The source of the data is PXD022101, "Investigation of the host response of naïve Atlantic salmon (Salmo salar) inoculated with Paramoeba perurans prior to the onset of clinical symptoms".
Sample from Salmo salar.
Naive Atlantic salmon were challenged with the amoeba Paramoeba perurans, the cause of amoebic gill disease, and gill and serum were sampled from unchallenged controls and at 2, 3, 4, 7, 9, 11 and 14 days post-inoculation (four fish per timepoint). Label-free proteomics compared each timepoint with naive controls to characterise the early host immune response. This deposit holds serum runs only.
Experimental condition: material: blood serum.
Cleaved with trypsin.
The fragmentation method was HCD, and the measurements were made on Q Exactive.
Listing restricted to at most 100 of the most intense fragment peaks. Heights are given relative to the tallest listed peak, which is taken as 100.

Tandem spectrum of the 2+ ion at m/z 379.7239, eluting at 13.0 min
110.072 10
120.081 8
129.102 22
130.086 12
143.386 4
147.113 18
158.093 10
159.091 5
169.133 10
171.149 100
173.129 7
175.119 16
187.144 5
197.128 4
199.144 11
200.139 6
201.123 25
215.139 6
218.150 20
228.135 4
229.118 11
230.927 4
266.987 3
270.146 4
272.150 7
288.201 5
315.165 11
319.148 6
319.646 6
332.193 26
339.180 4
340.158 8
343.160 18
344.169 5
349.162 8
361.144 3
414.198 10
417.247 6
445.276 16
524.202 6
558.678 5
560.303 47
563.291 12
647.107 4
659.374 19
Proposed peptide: VVDINAK - 99%
Calculated monoisotopic mass: 757.4334 Da; Error: -0.2 ppm; Intensity explained: 67%; Bonds covered: 6 of 6; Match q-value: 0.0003; Stretches of unproven order: none
Ion assignments:
- y1 +K, 147.113
- y2 +A, 218.150
- y3 +N, 332.193
- y4 +I, 445.276
- y5 +D, 560.303
- y6 +V, 659.374
- b2 +VV, 199.144
- y1-H2O, 129.102
- y1-NH3, 130.086
- y2-H2O, 200.139
- y2-NH3, 201.123
- y3-NH3, 315.165
- a2, 171.149
- int(IN), 228.135
- int(DI), 229.118
- int(DIN), 343.160
- int(DINA), 414.198